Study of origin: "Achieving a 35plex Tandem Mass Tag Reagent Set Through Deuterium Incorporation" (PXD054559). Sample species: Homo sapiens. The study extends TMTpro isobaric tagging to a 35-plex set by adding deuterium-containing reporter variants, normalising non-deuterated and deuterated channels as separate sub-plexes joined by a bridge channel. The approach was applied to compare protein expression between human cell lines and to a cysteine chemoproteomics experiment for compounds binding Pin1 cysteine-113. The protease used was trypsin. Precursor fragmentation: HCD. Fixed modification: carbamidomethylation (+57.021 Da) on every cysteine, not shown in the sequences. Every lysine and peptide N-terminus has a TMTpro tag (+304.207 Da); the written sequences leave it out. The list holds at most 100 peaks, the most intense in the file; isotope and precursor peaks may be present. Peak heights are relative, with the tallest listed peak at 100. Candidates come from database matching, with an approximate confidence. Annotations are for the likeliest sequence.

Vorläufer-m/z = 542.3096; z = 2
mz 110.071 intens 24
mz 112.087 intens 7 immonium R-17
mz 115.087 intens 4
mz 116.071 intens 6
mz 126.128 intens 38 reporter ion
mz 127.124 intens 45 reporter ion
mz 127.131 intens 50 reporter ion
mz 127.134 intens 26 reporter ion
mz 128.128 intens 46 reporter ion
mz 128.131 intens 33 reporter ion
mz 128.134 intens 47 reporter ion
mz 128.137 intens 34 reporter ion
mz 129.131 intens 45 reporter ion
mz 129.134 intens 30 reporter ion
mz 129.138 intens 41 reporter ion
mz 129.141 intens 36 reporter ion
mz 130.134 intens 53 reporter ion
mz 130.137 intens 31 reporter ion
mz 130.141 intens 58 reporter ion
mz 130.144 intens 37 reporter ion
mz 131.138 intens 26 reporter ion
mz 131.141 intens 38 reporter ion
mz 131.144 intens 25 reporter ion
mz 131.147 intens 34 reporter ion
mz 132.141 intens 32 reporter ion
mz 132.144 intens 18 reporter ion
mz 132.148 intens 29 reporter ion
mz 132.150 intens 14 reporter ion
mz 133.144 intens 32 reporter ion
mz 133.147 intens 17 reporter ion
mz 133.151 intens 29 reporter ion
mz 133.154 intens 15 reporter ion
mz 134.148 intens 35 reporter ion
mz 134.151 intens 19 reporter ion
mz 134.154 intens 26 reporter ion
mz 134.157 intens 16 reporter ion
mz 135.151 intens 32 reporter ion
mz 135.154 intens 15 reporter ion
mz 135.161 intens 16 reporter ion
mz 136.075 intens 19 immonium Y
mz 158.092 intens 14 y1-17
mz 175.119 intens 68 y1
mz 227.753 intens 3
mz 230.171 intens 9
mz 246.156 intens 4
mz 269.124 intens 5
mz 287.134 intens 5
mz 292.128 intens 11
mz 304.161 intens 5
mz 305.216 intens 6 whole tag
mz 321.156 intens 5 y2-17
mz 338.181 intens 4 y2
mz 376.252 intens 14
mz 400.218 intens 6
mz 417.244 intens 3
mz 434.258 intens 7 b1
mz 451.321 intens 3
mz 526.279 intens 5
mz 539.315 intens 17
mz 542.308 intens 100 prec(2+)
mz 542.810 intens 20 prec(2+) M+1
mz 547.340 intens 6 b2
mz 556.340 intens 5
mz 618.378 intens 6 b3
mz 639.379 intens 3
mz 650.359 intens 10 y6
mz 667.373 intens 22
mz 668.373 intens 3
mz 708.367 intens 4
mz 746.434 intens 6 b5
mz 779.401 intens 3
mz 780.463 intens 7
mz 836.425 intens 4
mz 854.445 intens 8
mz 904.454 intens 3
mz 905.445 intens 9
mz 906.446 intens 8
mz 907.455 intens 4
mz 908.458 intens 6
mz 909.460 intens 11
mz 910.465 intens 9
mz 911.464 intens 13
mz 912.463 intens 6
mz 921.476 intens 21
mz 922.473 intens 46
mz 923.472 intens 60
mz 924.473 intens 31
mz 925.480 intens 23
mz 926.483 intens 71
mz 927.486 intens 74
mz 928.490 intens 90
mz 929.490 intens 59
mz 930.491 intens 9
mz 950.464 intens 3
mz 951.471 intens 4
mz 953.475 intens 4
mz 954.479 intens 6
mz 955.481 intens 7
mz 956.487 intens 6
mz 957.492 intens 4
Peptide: ELAAGYR
Assignment confidence: 0.85
Other candidates: something else (0.15)
Modified residues: only the fixed ones
Precursor mass error: +0.1 ppm
Intensity explained: 64%
Backbone bonds with an ion: 5 of 6
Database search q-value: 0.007
Species: Homo sapiens
Measured neutral mass: 1082.605 Da
Residues whose order the peaks leave open: A4-G5